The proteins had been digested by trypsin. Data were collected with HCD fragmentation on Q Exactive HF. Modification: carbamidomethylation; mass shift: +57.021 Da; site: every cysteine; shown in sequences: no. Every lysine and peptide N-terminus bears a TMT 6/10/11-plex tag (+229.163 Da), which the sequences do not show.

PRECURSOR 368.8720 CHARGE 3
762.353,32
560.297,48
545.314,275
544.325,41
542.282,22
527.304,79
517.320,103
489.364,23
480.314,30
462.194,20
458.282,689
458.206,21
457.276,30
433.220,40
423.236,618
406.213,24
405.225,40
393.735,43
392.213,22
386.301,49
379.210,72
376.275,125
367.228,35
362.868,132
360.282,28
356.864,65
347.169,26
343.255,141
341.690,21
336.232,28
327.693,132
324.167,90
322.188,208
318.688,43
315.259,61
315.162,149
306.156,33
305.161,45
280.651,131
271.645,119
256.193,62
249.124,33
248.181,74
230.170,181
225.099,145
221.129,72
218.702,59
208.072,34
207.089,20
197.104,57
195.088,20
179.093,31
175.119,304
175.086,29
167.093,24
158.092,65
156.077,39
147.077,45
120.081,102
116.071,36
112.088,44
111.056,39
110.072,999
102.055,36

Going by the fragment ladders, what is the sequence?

A neutral mass of 1103.594 Da follows from the precursor at m/z 368.8720 with charge 3+.

y ladder (C-terminus first), start = water + proton (19.018):
y1 175.119: +156.101 = R
y2 322.188: +147.069 = F
y3 423.236: +101.048 = T
y4 560.297: +137.061 = H
y6 762.353: +202.056 = maybe D + S; order not shown
Remaining mass between the last y ion and MH+: 342.25 = L/I with the terminal +229.16

Starting from a proton (1.007), the b series reads from the N-terminus:
b1 343.255: +342.248 = L/I with the terminal +229.16
b2 458.282: +115.027 = D
b3 545.314: +87.032 = S

The match is the peptide LDSHTFR. Its calculated mass is 1103.593 Da. These steps cannot tell L from I.

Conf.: almost certain, 99%
Marked peaks: imm. H (110.07), b2 (458.28), y3 (423.24), y1 (175.12), b3 (545.31), y2 (322.19), whole tag (230.17), y5-H2O++ (315.16), int. SH (225.10), b1 (343.26), prec-H2O+++ (362.87), y4++ (280.65), y4-H2O++ (271.65), a3 (517.32), imm. F (120.08), y5++ (324.17), b3-H2O (527.30), int. TF-CO (221.13), y1-NH3 (158.09), a1 (315.26), int. SH-CO (197.10), y4 (560.30), y2-NH3 (305.16), imm. R-NH3 (112.09), y3-H2O (405.23), int. TF (249.12), y6 (762.35), y3-NH3 (406.21), b5++ (392.21), y4-H2O (542.28), b4++ (341.69), int. SH-H2O (207.09)